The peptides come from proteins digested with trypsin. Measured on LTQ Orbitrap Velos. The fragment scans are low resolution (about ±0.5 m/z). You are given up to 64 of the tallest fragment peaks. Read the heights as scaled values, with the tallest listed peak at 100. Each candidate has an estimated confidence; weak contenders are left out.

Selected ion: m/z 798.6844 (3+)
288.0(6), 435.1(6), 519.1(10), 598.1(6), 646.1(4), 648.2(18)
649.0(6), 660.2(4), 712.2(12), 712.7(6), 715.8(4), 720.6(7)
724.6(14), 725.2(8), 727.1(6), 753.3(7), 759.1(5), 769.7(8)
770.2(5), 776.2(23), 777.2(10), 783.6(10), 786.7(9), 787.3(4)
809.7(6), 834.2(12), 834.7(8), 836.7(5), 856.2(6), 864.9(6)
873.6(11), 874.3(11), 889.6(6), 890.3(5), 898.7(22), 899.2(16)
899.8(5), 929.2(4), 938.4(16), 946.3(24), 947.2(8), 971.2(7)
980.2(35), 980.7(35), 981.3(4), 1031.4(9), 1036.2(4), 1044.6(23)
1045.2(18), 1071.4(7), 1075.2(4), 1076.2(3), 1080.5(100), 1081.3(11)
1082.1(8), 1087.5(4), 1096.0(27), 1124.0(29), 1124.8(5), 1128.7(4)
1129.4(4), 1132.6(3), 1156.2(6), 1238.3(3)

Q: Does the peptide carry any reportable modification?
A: None.

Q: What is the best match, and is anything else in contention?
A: FSAEYEEDGKYEGLQEWEGK
ID confidence: 99%

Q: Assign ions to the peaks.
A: b3-H2O at 288.0; b4 at 435.1; y4 at 519.1; b5 at 598.1; y5 at 648.2; y5 iso1 at 649.0; b11^2 at 660.2; y12^2 at 712.2; b12^2 at 724.6; b6 at 727.1; b13^2 at 753.3; y13^2 at 769.7; y6 at 776.2; y6 iso1 at 777.2; b14^2 at 809.7; y14^2 at 834.2; b7 at 856.2; b15^2 at 873.6; y15^2 at 898.7; b16^2 at 938.4; y8 at 946.3; y8 iso1 at 947.2; b8 at 971.2; y16^2 at 980.7; b17^2 at 1031.4; y17^2 at 1044.6; y9 at 1075.2; y18^2 at 1080.5; b18^2 at 1096.0; y19^2 at 1124.0; b10 at 1156.2; y10 at 1238.3